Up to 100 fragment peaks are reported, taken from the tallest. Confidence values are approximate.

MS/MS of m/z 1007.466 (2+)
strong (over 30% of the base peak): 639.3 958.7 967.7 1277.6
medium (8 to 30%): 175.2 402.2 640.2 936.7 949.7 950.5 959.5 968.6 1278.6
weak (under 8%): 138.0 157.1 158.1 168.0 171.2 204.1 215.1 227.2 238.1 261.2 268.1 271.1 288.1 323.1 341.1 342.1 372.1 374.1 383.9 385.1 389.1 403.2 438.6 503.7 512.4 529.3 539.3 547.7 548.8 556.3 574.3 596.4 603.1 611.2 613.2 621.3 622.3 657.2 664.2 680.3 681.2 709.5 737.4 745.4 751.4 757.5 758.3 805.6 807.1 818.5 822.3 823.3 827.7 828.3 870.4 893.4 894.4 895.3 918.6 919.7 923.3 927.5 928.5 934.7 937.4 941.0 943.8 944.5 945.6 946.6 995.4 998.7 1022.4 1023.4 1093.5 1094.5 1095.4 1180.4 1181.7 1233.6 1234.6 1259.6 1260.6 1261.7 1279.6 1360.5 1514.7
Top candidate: GTSRPGT(+79.97)PSAEAASTSSTLR - 95% / GTSRPGTPS(+79.97)AEAASTSSTLR - 5%
Too few site-determining ions to place the modification firmly.
Mods: phosphorylation on T7 | Calculated mass: 2012.9164 Da | Matched intensity: 47% | Protein match: General transcription factor IIF subunit 1 (Gtf2f1, Q3THK3) | Position in protein: 383-402 | Organism: Mus musculus | Precursor neutral mass: 2012.917 Da
Peaks accounted for (best match):
y1 175.2
y2 288.1
y3 389.1
y7 751.4
y8 822.3
y10 1022.4
y13 1277.6
b4 402.2
y1-H2O 157.1
y3-NH3 372.1
y13-H2O 1259.6
y14-H3PO4 1360.5
y16-H3PO4 1514.7
b4-NH3 385.1
b6-NH3 539.3
b9-H3PO4 823.3
b11-H3PO4 1023.4
a4 374.1
b7-H3PO4 or y13 2+ 639.3
precursor-H3PO4 2+ 958.7
b4 isotope 403.2
y13 isotope 1278.6

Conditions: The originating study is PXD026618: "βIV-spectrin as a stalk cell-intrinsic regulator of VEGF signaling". The sample was taken from Mus musculus. Sample conditions: material: endothelial cells; extract: phosphopeptide enrichment, Fe-NTA. MS/MS acquired on Orbitrap Fusion Lumos. The fragment scans are low resolution (about ±0.5 m/z).